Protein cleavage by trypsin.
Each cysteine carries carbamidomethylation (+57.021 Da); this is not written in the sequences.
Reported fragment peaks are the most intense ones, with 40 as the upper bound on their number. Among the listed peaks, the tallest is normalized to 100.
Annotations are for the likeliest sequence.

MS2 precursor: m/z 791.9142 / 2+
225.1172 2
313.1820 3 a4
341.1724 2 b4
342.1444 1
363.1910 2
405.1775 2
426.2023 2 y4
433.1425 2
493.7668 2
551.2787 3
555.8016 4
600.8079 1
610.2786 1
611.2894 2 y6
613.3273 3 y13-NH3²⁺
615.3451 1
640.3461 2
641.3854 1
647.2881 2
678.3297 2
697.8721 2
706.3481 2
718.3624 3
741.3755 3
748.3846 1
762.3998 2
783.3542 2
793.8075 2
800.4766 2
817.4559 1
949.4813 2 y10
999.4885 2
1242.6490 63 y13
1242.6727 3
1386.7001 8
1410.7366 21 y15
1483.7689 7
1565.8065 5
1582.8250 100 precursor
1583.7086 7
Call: ATPAPPVGPALGQHGVN, probability 55%
Neutral mass: 1581.814 Da